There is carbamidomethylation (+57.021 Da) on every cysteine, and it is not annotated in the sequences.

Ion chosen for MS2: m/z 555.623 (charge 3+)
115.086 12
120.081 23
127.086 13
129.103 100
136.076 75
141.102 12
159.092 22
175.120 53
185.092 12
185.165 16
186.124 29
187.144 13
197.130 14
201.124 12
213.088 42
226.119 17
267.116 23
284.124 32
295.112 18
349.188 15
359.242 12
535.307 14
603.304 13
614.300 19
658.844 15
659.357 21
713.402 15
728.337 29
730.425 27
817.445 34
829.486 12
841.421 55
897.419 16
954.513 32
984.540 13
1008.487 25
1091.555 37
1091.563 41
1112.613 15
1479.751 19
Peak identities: immonium F 120.08, immonium Y 136.08, y1+ 175.12, b2+ 186.12, y3++ 226.12, b3+ 349.19, y4+ 614.30, y10++ 658.84, y5+ 728.34, y6+ 841.42, y7+ 954.51, y8+ 1091.56, y11+ 1479.75
Sequence: GKYPQHLLNYFER, probability 99%
PTMs: none
Elemental formula: C78H113N21O20
Share of listed intensity explained: 42%
Bonds covered: 9 of 12
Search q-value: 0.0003
Residues whose order the peaks leave open: G1-K2, P4-Q5, F11-E12

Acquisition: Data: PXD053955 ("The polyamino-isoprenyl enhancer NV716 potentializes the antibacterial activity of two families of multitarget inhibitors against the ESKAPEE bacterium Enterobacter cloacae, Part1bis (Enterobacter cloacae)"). The biological material was derived from Enterobacter cloacae. Recorded for this sample: strain: ATCC 23355; material: cell lysate; extract: streptavidin enrichment of click-labelled proteins. The enzyme used for digestion was trypsin. The mass spectrometer used for acquisition was Q Exactive Plus. The software merged each recognised isotope cluster into one peak at charge 1.